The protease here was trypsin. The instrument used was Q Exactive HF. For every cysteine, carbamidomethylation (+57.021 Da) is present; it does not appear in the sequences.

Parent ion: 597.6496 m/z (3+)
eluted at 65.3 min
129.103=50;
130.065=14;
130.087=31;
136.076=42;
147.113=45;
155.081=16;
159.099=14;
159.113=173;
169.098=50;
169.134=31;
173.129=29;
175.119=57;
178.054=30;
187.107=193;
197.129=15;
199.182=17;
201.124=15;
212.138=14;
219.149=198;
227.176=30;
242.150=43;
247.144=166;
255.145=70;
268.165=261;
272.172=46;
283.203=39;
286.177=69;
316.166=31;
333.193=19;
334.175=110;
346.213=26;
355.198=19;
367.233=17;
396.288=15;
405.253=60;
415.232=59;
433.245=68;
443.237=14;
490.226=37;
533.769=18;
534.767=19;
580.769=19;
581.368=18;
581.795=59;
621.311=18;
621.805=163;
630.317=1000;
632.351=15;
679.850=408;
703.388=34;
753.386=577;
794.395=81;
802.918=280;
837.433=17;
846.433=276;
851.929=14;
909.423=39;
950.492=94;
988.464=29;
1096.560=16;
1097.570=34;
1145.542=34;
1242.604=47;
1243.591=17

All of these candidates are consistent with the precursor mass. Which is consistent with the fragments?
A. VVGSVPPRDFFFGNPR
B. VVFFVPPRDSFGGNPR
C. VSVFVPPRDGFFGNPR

Answer C: VSVFVPPRDGFFGNPR.

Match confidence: 0.99
Ions assigned: y1 175.119 | y2 272.172 | y4 443.237 | y7 794.395 | y8 909.423 | y10 2+ 581.795 | y11 2+ 630.317 | y12 2+ 679.850 | y13 2+ 753.386 | y14 2+ 802.918 | y15 2+ 846.433 | b2 187.107 | b3 286.177 | b4 433.245 | y2-NH3 255.145 | y10-NH3 1145.542 | y11-NH3 1242.604 | y11-H2O 2+ 621.311 | y11-NH3 2+ 621.805 | y15-H2O 2+ 837.433 | b2-H2O 169.098 | b3-H2O 268.165 | b4-H2O 415.232 | a2 159.113 | a4 405.253 | int VP-CO 169.134 | int VP 197.129 | int VF-CO 219.149 | int VF 247.144 | int SVF-H2O 316.166 | int SVF 334.175 | int VFV 346.213